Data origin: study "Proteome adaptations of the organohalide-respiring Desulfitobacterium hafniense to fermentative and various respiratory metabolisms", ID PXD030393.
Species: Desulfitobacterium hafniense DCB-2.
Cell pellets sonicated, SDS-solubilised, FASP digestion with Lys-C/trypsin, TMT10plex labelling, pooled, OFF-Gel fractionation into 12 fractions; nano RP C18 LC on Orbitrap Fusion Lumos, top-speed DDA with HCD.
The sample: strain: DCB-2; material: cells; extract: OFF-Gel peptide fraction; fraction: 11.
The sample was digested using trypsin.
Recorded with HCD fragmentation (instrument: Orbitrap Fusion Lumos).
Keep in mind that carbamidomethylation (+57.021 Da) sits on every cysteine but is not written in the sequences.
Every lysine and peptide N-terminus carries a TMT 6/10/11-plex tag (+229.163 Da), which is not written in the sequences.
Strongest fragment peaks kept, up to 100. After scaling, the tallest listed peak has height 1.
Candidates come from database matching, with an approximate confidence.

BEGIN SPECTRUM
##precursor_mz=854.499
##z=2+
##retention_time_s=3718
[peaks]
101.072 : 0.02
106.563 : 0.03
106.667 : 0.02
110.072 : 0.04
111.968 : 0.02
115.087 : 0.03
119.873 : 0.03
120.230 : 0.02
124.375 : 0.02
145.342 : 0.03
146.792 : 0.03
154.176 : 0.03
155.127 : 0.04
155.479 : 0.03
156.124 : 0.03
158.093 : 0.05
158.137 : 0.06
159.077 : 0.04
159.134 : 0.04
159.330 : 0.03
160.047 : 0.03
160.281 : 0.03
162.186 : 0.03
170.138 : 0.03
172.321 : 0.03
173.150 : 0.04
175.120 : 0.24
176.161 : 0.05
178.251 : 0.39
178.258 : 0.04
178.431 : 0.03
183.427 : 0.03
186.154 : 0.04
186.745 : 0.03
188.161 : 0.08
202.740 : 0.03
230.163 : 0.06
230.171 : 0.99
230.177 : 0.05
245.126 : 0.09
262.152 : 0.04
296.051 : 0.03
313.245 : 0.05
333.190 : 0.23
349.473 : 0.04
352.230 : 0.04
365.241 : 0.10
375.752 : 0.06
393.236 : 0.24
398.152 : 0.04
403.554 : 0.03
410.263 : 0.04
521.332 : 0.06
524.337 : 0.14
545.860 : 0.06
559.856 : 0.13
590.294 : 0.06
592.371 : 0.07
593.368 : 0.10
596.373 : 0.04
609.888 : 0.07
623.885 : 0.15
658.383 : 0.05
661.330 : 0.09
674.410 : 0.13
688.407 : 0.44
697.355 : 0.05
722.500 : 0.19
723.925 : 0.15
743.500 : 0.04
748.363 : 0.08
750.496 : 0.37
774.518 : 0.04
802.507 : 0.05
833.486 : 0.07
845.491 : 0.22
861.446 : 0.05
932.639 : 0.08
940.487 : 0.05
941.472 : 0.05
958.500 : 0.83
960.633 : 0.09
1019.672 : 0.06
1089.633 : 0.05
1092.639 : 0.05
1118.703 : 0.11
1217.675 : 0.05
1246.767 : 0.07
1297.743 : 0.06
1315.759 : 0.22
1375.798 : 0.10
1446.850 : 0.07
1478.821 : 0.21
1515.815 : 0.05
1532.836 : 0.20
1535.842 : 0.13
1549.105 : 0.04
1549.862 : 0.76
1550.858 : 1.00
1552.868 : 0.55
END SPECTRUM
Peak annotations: 175.120: y1 +R | 262.152: y2 +S | 333.190: y3 +A | 590.294: y5 +QE | 661.330: y6 +A | 748.363: y7 +S | 861.446: y8 +L | 958.500: y9 +P | 1315.759: y10 +K | 658.383: y10^2 | 393.236: b1 +Y | 750.496: b2 +K | 960.633: b4 +PL | 524.337: b5^2 +S | 1118.703: b6 +A | 559.856: b6^2 | 1246.767: b7 +Q | 623.885: b7^2 | 1375.798: b8 +E | 688.407: b8^2 | 1446.850: b9 +A | 723.925: b9^2 | 158.093: y1-17 | 245.126: y2-17 | 940.487: y9-18 | 941.472: y9-17 | 1297.743: y10-18 | 365.241: a1 | 722.500: a2 | 932.639: a4 | 845.491: parent-18^2 | 159.077: internal SA | 101.072: immonium Q | 230.171: whole tag
Possible peptides: {"YKPLSAQEASR": 0.99}
Formula: C70[13C]8H128N18[15N]2O22 | Calculated monoisotopic mass: 1706.9721 Da | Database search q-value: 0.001 | Taxon: Desulfitobacterium hafniense | Residues the ladder does not order: none